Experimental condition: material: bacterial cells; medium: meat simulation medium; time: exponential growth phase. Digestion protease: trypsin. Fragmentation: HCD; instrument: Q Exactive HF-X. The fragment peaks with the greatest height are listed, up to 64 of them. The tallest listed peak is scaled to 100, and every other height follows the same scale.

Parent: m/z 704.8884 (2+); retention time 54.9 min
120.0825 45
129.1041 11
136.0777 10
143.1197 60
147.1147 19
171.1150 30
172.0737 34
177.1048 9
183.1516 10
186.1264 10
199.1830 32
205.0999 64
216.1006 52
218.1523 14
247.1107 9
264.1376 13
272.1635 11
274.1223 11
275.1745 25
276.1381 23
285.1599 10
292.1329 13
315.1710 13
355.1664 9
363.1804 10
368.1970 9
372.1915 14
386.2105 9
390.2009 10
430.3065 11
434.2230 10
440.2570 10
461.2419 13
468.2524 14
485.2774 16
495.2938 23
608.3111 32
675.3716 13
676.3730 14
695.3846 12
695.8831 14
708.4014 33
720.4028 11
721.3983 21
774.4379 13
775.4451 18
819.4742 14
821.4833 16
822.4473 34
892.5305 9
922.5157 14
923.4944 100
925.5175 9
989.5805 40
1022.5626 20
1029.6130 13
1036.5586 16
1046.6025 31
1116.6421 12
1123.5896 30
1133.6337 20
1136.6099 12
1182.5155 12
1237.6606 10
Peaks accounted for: 147.11 -> y1 +K, 218.15 -> y2 +A, 430.31 -> y4 +VL, 708.40 -> y6 +YD, 821.48 -> y7 +I, 892.53 -> y8 +A, 989.58 -> y9 +P, 495.29 -> y9++, 1046.60 -> y10 +G, 1133.63 -> y11 +S, 205.10 -> b2 +FG, 276.14 -> b3 +A, 129.10 -> y1-H2O, 177.10 -> a2, 695.88 -> precursor-H2O++, 216.10 -> int. GAS, 120.08 -> imm. F, 136.08 -> imm. Y
Proposed sequence: FGASGPAIYDVLAK (confidence 0.99)
Modified residues: none; Formula: C66H101N15O19; Theoretical neutral mass: 1407.7398 Da; Explained intensity: 35%; Bond coverage: 10 of 13; Species: Leuconostoc gelidum; Measured neutral mass: 1407.762 Da
Another precursor seems to contribute: GITNVTTIFADGAK [z=2] - 171.12 -> b2, 272.16 -> b3, 275.17 -> y3, 386.21 -> b4, 390.20 -> y4, 461.24 -> y5, 485.28 -> b5, 608.31 -> y6, 721.40 -> y7, 822.45 -> y8, 923.49 -> y9, 1022.56 -> y10, 1136.61 -> y11, 1237.66 -> y12